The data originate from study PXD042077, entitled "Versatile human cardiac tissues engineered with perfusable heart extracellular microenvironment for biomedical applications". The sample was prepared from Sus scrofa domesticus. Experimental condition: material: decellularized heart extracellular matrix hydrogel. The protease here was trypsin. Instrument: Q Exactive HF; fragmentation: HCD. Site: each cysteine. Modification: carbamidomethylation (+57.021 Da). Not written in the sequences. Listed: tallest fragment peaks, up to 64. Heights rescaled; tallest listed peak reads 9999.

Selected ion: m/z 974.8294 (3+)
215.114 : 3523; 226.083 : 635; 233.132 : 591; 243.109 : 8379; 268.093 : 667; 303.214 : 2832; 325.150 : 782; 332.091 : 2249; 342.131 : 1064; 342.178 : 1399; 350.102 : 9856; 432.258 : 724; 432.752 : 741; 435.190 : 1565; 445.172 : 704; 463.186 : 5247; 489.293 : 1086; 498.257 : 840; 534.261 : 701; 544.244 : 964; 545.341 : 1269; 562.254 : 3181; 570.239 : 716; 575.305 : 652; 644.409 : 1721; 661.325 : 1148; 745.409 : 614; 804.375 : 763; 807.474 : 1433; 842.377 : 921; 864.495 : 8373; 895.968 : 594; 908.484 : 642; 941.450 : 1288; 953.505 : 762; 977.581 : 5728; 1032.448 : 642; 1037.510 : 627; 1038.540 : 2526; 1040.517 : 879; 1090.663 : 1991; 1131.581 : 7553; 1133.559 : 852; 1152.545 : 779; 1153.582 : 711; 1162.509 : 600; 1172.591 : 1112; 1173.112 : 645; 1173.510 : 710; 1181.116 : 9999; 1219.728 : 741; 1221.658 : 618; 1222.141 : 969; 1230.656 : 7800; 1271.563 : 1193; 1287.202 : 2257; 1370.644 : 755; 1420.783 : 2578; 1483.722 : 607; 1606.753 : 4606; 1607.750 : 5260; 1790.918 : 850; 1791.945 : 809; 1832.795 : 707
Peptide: DSM[+15.9949]IVVWERPASDGGSEILGYVLEKR (99%)
Chemical formula: C128H204N34O42S; Monoisotopic mass: 2921.4593 Da; Explained intensity: 67%; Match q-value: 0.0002; Stretches of unproven order: D1-M3, E8-R9, P10-D13, G14-E17, K25-R26
Peak identities: 303.214 (y2), 332.091 (b3-18), 350.102 (b3), 432.258 (y3), 432.752 (y7^2), 435.190 (a4), 445.172 (b4-18), 463.186 (b4), 489.293 (y8^2), 498.257 (b5-64), 534.261 (a5), 544.244 (b5-18), 545.341 (y4), 562.254 (b5), 644.409 (y5), 661.325 (b6), 807.474 (y6), 864.495 (y7), 895.968 (y17^2), 977.581 (y8), 1038.540 (y19^2), 1090.663 (y9), 1131.581 (y20^2), 1172.591 (y21-17^2), 1181.116 (y21^2), 1222.141 (y22-17^2), 1230.656 (y22^2), 1287.202 (y23^2), 1370.644 (b12-17), 1420.783 (y13), 1790.918 (y17)